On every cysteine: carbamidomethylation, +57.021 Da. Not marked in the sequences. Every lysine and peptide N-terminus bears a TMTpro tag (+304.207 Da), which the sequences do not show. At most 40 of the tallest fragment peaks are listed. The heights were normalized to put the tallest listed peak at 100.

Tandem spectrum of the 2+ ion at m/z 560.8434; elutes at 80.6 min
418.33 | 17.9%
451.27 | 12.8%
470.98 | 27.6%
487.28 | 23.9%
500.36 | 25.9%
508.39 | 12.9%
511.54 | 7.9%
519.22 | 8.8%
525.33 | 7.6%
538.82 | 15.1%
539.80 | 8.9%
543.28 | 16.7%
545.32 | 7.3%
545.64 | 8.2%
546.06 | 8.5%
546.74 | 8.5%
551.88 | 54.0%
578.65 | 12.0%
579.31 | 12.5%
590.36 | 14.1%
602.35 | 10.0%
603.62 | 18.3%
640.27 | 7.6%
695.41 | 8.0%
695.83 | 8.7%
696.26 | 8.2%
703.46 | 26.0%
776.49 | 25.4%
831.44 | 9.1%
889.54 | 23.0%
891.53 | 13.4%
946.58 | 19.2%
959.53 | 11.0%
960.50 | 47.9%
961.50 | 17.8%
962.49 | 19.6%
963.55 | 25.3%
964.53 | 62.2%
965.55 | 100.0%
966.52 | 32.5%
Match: LTAWLGR - 99%
PTMs: only the fixed ones
Share of listed intensity explained: 25%
Cleavages seen: 6 of 6
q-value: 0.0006
Species: Streptomyces formicae
Neutral mass: 1119.672 Da
Assignments: y5 = 602.35; y6 +T = 703.46; b1 +L = 418.33; b2 +T = 519.22; b3 +A = 590.36; b4 +W = 776.49; b5 +L = 889.54; b6 +G = 946.58; precursor-H2O++ = 551.88

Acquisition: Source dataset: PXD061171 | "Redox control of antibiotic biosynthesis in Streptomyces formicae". Sample organism: Streptomyces formicae. Sample conditions: material: whole-cell biomass; medium: SFM agar; time: 5 days growth. Protease: trypsin. MS/MS on Orbitrap Eclipse, fragmentation by CID. Low-resolution MS/MS; allow 0.5 m/z on fragment masses.